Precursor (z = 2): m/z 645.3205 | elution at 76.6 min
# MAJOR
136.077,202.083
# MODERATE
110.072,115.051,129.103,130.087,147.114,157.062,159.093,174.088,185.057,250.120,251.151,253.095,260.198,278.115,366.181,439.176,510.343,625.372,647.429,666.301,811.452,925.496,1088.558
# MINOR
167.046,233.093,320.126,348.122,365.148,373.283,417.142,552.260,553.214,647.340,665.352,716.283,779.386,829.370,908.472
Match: SNYNWDHLLK
Conf.: near certain, 99%
Chemical formula: C59H84N16O17 | Precursor mass error: +5.0 ppm | Intensity explained: 76% | Bonds covered: 8 of 9 | Protein match: Aspartate transaminase (AAT1, A0A1D8PHC9) | Position in protein: 373-382 | Protein's organism: Candida albicans
Interpreted peaks: y1 (147.114) | y2 (260.198) | y3 (373.283) | y4 (510.343) | y5 (625.372) | y6 (811.452) | y7 (925.496) | y8 (1088.558) | b2 (202.083) | b3 (365.148) | y1-H2O (129.103) | y1-NH3 (130.087) | y7-NH3 (908.472) | b2-NH3 (185.057) | b3-NH3 (348.122) | a2 (174.088) | int(NY-CO) (250.120) | int(HL) (251.151) | int(DH) (253.095) | int(NY) (278.115) | int(DHL) (366.181) | int(WDH) (439.176) | int(WDHL) (552.260) | immonium H (110.072) | immonium Y (136.077) | immonium W (159.093)

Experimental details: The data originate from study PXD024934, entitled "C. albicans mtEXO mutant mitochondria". The sample was sourced from Candida albicans. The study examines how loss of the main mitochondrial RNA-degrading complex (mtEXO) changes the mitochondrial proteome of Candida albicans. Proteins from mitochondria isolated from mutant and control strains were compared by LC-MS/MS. Proteolysis was carried out with trypsin. Acquisition details: instrument LTQ Orbitrap Elite, fragmentation HCD.